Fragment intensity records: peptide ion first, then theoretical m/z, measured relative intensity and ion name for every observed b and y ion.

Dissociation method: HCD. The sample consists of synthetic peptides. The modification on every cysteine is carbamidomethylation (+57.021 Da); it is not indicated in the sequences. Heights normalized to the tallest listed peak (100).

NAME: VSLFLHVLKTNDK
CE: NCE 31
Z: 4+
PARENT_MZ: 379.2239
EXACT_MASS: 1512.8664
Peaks
(147.113, 18) "y1"
(187.108, 6) "b2"
(262.140, 14) "y2"
(318.850, 4) "y8+++"
(376.183, 16) "y3"
(409.243, 4) "y7++"
(477.230, 44) "y4"
(477.772, 100) "y8++"
(534.314, 27) "y9++"
(605.325, 25) "y5"
(607.848, 30) "y10++"
(718.409, 63) "y6"
(817.478, 57) "y7"
(954.537, 22) "y8"

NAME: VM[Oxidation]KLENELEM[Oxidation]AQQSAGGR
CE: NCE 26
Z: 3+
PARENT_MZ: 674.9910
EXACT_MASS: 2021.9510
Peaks
(175.119, 5) "y1"
(232.140, 5) "y2"
(247.111, 18) "b2"
(288.148, 5) "y6++"
(289.162, 31) "y3"
(352.178, 8) "y7++"
(360.199, 30) "y4"
(375.206, 9) "b3"
(387.696, 3) "y8++"
(430.713, 12) "b7++"
(447.231, 78) "y5"
(461.214, 25) "y9++"
(487.255, 17) "b8++"
(488.290, 4) "b4"
(525.735, 11) "y10++"
(551.776, 27) "b9++"
(575.290, 100) "y6"
(582.277, 10) "y11++"
(617.333, 16) "b5"
(625.294, 28) "b10++"
(646.799, 12) "y12++"
(660.812, 24) "b11++"
(703.348, 69) "y7"
(703.820, 7) "y13++"
(724.842, 20) "b12++"
(731.376, 8) "b6"
(774.385, 65) "y8"
(788.871, 18) "b13++"
(832.387, 5) "b14++"
(860.418, 22) "b7"
(888.931, 17) "y16++"
(896.416, 4) "b16++"
(921.421, 37) "y9"
(962.449, 5) "y17++"
(973.502, 13) "b8"
(1050.463, 20) "y10"
(1102.545, 12) "b9"
(1163.547, 3) "y11"
(1320.617, 4) "b11"

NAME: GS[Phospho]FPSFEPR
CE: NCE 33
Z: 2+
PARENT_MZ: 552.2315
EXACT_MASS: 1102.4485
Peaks
(175.119, 1) "y1"
(272.172, 22) "y2"
(366.687, 48) "y6++"
(401.214, 3) "y3"
(548.283, 12) "y4"
(635.315, 29) "y5"
(732.367, 100) "y6"

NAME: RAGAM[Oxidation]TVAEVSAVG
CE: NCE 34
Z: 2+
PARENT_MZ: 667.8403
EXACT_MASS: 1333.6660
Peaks
(175.108, 30) "y2"
(246.145, 2) "y3"
(333.177, 2) "y4"
(352.181, 36) "b7++"
(356.204, 2) "b4"
(387.700, 45) "b8++"
(452.221, 40) "b9++"
(501.755, 9) "b10++"
(503.239, 6) "b5"
(545.271, 12) "b11++"
(580.790, 2) "b12++"
(604.287, 16) "b6"
(703.356, 64) "b7"
(774.393, 56) "b8"
(903.435, 100) "b9"
(1002.504, 12) "b10"
(1089.536, 7) "b11"
(1160.573, 39) "b12"

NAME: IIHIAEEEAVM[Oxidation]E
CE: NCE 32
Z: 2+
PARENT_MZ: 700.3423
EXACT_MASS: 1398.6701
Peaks
(148.060, 7) "y1"
(227.175, 1) "b2"
(295.096, 100) "y2"
(364.234, 54) "b3"
(394.164, 12) "y3"
(403.724, 2) "b7++"
(465.201, 2) "y4"
(468.245, 11) "b8++"
(477.318, 25) "b4"
(503.764, 9) "b9++"
(548.355, 16) "b5"
(677.398, 18) "b6"
(806.441, 22) "b7"
(935.483, 52) "b8"
(1006.520, 83) "b9"
(1105.589, 21) "b10"

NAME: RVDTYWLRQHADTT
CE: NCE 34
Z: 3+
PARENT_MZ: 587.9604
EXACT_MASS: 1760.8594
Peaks
(120.066, 57) "y1"
(221.113, 26) "y2"
(371.204, 25) "b3"
(472.251, 26) "b4"
(545.793, 40) "b8++"
(609.823, 66) "b9++"
(635.315, 26) "b5"
(678.352, 100) "b10++"
(713.871, 23) "b11++"
(771.384, 81) "b12++"
(821.394, 15) "b6"

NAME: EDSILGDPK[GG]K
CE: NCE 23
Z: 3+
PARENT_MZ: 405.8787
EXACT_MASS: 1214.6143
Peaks
(147.113, 4) "y1"
(243.655, 49) "y3++"
(245.077, 6) "b2"
(301.169, 19) "y4++"
(329.680, 30) "y5++"
(332.109, 7) "b3"
(386.222, 92) "y6++"
(389.251, 6) "y2"
(442.764, 6) "y7++"
(445.193, 15) "b4"
(486.303, 100) "y3"
(543.793, 1) "y9++"
(558.277, 4) "b5"
(601.330, 26) "y4"
(615.298, 2) "b6"
(658.352, 58) "y5"
(730.325, 1) "b7"
(771.436, 21) "y6"

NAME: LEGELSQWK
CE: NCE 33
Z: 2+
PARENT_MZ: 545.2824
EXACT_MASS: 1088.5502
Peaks
(147.113, 16) "y1"
(243.134, 46) "b2"
(300.155, 11) "b3"
(333.192, 23) "y2"
(429.198, 4) "b4"
(461.251, 6) "y3"
(548.283, 28) "y4"
(661.367, 23) "y5"
(790.409, 5) "y6"
(847.431, 100) "y7"
(976.473, 30) "y8"

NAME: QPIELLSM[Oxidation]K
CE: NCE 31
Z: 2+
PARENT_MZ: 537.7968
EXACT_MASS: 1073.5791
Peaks
(147.113, 38) "y1"
(226.119, 2) "b2"
(294.148, 29) "y2"
(339.203, 3) "b3"
(381.180, 100) "y3"
(425.241, 6) "y7++"
(473.768, 12) "y8++"
(494.264, 84) "y4"
(607.348, 83) "y5"
(736.391, 71) "y6"
(849.475, 35) "y7"
(928.481, 7) "b8"
(946.528, 2) "y8"